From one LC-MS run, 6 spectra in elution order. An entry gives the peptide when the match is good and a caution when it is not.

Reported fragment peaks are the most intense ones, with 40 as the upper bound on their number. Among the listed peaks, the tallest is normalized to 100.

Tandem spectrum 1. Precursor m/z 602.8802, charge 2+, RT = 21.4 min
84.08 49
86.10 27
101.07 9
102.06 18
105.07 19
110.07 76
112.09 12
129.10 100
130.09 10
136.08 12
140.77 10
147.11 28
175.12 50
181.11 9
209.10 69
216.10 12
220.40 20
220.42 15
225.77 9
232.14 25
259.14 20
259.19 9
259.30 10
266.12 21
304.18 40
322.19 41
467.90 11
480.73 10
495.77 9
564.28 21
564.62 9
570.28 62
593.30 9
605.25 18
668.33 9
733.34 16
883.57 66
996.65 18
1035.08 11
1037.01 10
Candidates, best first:
1. HAIPIIKEKR - low
Annotated peaks:
84.08 49 immonium K-NH3
86.10 27 immonium L/I
101.07 9 ?
102.06 18 immonium E
105.07 19 ?
110.07 76 immonium H
112.09 12 immonium R-NH3
129.10 100 ?
130.09 10 ?
136.08 12 ?
140.77 10 ?
147.11 28 ?
175.12 50 y1
181.11 9 a2
209.10 69 b2
216.10 12 ?
220.40 20 ?
220.42 15 ?
225.77 9 ?
232.14 25 ?
259.14 20 ?
259.19 9 ?
259.30 10 ?
266.12 21 ?
304.18 40 b3-H2O
322.19 41 b3
467.90 11 ?
480.73 10 ?
495.77 9 ?
564.28 21 ?
564.62 9 ?
570.28 62 ?
593.30 9 ?
605.25 18 ?
668.33 9 ?
733.34 16 ?
883.57 66 y7
996.65 18 y8
1035.08 11 ?
1037.01 10 ?

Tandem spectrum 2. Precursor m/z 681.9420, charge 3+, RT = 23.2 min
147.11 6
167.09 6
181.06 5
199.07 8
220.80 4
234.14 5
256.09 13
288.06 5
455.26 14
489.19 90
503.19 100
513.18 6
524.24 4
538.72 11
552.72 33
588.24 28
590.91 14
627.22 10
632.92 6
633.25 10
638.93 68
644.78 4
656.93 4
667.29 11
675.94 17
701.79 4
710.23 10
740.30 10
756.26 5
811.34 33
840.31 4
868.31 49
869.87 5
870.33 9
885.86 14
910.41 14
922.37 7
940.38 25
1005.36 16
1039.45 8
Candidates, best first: no peptide assigned

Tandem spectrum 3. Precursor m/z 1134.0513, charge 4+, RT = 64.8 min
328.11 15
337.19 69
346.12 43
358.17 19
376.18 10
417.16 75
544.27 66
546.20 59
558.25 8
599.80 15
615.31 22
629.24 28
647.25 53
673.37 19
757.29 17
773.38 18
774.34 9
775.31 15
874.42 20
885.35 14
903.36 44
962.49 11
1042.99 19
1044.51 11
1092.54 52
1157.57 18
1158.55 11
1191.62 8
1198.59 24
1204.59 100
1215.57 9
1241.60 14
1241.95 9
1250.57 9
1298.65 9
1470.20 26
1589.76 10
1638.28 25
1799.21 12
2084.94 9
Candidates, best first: no reliable match

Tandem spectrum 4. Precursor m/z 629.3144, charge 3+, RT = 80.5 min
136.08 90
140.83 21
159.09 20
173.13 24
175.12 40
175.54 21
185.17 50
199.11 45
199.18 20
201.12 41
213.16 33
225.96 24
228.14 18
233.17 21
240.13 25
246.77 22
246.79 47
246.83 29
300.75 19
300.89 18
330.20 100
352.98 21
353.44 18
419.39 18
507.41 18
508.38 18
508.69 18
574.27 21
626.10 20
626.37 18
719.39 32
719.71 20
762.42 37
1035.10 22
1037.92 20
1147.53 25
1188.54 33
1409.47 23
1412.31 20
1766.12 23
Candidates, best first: no peptide assigned

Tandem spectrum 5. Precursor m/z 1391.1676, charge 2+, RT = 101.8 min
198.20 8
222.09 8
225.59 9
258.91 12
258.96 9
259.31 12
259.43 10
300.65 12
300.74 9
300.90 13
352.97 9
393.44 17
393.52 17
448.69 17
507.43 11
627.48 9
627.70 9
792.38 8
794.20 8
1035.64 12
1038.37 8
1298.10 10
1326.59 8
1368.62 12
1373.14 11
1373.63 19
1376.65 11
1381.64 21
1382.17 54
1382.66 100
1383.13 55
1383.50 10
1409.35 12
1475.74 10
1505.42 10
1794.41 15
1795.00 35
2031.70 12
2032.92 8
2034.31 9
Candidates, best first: unidentified

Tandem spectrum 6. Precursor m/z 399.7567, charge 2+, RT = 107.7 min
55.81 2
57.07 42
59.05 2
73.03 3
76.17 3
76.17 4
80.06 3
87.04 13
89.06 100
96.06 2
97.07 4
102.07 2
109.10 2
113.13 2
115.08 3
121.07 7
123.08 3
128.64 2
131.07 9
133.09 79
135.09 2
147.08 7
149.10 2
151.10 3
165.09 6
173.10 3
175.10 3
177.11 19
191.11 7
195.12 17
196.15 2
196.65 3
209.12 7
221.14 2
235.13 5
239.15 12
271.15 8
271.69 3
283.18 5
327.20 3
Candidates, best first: no reliable match

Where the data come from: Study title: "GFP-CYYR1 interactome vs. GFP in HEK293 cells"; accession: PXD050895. Taxon: Homo sapiens. The sample: strain: HEK293; material: cell lysate; extract: GFP-Trap affinity pull-down. The protease used was trypsin. Which instrument and fragmentation? Q Exactive HF-X and HCD.